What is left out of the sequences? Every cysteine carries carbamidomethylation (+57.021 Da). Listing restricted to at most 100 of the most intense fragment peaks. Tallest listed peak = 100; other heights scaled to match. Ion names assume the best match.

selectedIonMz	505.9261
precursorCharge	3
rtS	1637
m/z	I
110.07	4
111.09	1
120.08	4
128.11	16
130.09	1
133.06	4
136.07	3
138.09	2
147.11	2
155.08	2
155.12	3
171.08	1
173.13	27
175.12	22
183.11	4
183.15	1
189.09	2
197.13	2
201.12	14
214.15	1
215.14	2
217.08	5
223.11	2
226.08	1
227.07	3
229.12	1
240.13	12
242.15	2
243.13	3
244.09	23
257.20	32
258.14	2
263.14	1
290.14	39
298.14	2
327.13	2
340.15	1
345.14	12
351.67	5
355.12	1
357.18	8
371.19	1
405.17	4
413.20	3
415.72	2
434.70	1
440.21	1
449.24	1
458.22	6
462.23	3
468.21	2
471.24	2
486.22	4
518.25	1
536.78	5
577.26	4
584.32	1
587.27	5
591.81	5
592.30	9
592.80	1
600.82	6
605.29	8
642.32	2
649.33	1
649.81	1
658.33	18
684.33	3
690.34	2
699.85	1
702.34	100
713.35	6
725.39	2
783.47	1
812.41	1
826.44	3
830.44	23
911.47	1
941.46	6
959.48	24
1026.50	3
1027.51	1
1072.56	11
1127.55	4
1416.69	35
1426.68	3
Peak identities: [(702.34, "y6"), (290.14, "y2"), (1416.69, "y12"), (173.13, "a2"), (959.48, "y8"), (244.09, "int DQ"), (830.44, "y7"), (175.12, "y1"), (658.33, "y11++"), (201.12, "b2"), (240.13, "int EK-H2O"), (345.14, "int TDQ"), (1072.56, "y9"), (592.30, "y10-NH3++"), (605.29, "y5"), (357.18, "int DQL"), (600.82, "y10++"), (941.46, "y8-H2O"), (458.22, "int TDQL"), (591.81, "y10-H2O++"), (217.08, "int TD"), (536.78, "y9++"), (351.67, "y6++"), (405.17, "y3"), (183.11, "b2-H2O"), (486.22, "int DQLE"), (684.33, "y6-H2O"), (243.13, "int LE"), (413.20, "int PSLD"), (258.14, "int EK"), (471.24, "y8-H2O++"), (415.72, "y7++"), (242.15, "int QL"), (189.09, "int TD-CO"), (215.14, "int LE-CO"), (298.14, "b3-H2O"), (327.13, "int TDQ-H2O"), (214.15, "int QL-CO"), (699.85, "y12-H2O++"), (229.12, "int LD"), (371.19, "int QLE"), (649.33, "y11-H2O++"), (518.25, "y4"), (649.81, "y11-NH3++")]
Proposed peptides:
#1 VTDQLEKPSLDDR	almost certain
Theoretical neutral mass: 1514.7577 Da; Mass error: -0.8 ppm; Explained intensity: 77%; Cleavages seen: 12 of 12; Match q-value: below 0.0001; Order taken from the database: none

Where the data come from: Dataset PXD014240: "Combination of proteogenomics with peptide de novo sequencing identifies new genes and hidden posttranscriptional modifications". Origin (species): Sordaria macrospora. Experimental condition: strain: R19027 (wild type); genotype: wild type; genome: PRJNA391581; material: mycelium; time: 7 days; medium: BMM liquid medium; method: trypsin digestion, pH 8. Proteins were cut into peptides with trypsin.